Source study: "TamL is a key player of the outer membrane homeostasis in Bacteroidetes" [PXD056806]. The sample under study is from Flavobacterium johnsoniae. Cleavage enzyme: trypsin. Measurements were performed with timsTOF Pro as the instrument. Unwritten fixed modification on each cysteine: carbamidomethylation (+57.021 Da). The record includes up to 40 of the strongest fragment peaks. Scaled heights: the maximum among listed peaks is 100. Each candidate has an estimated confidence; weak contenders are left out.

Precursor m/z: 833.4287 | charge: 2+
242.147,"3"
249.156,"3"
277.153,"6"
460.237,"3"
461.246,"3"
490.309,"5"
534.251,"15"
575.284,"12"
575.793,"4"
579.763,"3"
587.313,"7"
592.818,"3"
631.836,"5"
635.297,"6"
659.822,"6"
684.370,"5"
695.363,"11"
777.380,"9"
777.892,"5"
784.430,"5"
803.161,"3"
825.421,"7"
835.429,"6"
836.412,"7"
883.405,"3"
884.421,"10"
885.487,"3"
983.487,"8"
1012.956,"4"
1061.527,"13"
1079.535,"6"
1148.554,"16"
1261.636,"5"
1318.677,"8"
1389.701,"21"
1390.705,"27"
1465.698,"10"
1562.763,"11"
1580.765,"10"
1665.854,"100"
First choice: LYAGLS[Dehydrated]PVTFTSADNK, 0.70; LYAGLSPVT[Dehydrated]FTSADNK, 0.15; other, 0.15
Protein's organism: Flavobacterium johnsoniae | Observed mass: 1664.843 Da
Annotated peaks (first sequence):
242.147,"3" "AGL internal"
249.156,"3" "a2"
277.153,"6" "b2"
460.237,"3" "?"
461.246,"3" "?"
490.309,"5" "?"
534.251,"15" "y5"
575.284,"12" "?"
575.793,"4" "?"
579.763,"3" "?"
587.313,"7" "b6"
592.818,"3" "?"
631.836,"5" "?"
635.297,"6" "y6"
659.822,"6" "?"
684.370,"5" "b7"
695.363,"11" "y14(2+)"
777.380,"9" "?"
777.892,"5" "?"
784.430,"5" "?"
803.161,"3" "?"
825.421,"7" "?"
835.429,"6" "?"
836.412,"7" "?"
883.405,"3" "y8"
884.421,"10" "?"
885.487,"3" "?"
983.487,"8" "?"
1012.956,"4" "?"
1061.527,"13" "y10-H2O"
1079.535,"6" "y10"
1148.554,"16" "y11"
1261.636,"5" "y12"
1318.677,"8" "y13"
1389.701,"21" "y14"
1390.705,"27" "y14 isotope"
1465.698,"10" "?"
1562.763,"11" "?"
1580.765,"10" "?"
1665.854,"100" "parent"